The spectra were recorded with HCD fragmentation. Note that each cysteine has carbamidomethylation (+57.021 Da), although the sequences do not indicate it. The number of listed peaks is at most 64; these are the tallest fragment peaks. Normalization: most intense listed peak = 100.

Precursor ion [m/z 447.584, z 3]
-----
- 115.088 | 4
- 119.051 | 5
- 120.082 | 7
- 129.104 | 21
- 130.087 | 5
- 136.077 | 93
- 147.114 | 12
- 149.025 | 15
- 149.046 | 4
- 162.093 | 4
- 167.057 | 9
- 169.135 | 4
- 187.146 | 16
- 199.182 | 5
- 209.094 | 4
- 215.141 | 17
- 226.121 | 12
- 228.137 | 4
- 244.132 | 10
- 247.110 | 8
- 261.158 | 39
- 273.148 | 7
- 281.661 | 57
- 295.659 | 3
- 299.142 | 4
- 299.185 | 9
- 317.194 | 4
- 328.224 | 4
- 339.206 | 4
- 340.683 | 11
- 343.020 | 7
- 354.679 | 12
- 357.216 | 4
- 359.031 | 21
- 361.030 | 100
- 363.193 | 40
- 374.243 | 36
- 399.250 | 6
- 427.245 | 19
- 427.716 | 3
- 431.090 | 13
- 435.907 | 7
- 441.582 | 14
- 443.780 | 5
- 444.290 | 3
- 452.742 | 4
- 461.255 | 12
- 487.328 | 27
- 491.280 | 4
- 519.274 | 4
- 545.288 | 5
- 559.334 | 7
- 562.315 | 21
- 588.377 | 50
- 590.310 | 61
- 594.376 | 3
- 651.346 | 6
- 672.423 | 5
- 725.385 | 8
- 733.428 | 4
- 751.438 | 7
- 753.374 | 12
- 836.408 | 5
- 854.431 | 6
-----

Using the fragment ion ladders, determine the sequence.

With a charge of 3+, the precursor at m/z 447.584 amounts to 1339.730 Da as a neutral molecule.

y series | from C-terminus | start H2O + H+ (19.018):
y1 147.114: +128.096 = K
y2 261.158: +114.044 = N
y3 374.243: +113.085 = L/I
y4 487.328: +113.085 = L/I
y5 588.377: +101.049 = T
y6 751.438: +163.061 = Y
From the last y ion to the intact peptide (MH+): 589.30 = an unassigned stretch

b series, reading in from the N-terminus, initial value a proton (1.007):
b(n) 299.185: +298.178 = an unassigned stretch
b(n) 427.245: +128.060 = Q
b(n) 590.310: +163.065 = Y
b(n) 753.374: +163.064 = Y
b(n) 854.431: +101.057 = T

From these steps alone: <gap 298.178>QYYTLLNK. L = Leu or Ile.

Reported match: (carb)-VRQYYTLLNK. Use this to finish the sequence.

(carb)-VR accounts for the 298.178 gap (calc. 298.175).
Total: 1339.725 Da calculated, 1339.730 Da from the precursor.

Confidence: confident
Peaks accounted for: {"115.09": "a1+", "129.10": "y1-H2O+", "130.09": "y1-NH3+", "136.08": "imm Y", "147.11": "y1+", "187.15": "TL-CO internal", "215.14": "TL internal", "228.14": "LN internal", "244.13": "y2-NH3+", "261.16": "y2+", "295.66": "b4++", "299.19": "b2+", "328.22": "TLL internal", "357.22": "y3-NH3+", "374.24": "y3+", "399.25": "a3+", "427.25": "b3+", "427.72": "b6++", "441.58": "precursor-H2O+++", "487.33": "y4+", "562.32": "a4+", "588.38": "y5+", "590.31": "b4+", "733.43": "y6-H2O+", "751.44": "y6+", "753.37": "b5+", "836.41": "b6-H2O+", "854.43": "b6+"}